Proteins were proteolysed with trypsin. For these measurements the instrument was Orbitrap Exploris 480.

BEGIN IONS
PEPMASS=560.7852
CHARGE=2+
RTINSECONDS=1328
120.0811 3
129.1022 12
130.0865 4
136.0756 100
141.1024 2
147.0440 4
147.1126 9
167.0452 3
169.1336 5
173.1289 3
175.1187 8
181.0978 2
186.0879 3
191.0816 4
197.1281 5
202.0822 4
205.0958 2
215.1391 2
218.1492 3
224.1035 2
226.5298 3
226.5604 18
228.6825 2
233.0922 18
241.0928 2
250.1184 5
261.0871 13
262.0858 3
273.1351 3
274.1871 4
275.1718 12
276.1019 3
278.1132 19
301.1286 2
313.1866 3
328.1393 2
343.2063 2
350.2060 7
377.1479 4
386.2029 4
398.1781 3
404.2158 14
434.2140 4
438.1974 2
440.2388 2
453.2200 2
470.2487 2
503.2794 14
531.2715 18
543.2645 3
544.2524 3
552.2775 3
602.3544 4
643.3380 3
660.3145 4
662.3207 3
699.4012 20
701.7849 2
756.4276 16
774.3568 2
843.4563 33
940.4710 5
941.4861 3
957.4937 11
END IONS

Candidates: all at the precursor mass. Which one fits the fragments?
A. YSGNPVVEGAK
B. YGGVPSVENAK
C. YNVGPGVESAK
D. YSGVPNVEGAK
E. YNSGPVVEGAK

E

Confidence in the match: 0.99
Assigned peaks:
* 147.11 = y1
* 218.15 = y2
* 275.17 = y3
* 404.22 = y4
* 503.28 = y5
* 602.35 = y6
* 699.40 = y7
* 350.21 = y7^2
* 756.43 = y8
* 843.46 = y9
* 957.49 = y10
* 278.11 = b2
* 129.10 = y1-H2O
* 130.09 = y1-NH3
* 386.20 = y4-H2O
* 940.47 = y10-NH3
* 470.25 = y10-H2O^2
* 261.09 = b2-NH3
* 250.12 = a2
* 552.28 = prec-NH3^2
* 169.13 = int. PV-CO
* 197.13 = int. PV
* 202.08 = int. NS
* 136.08 = Imm-Y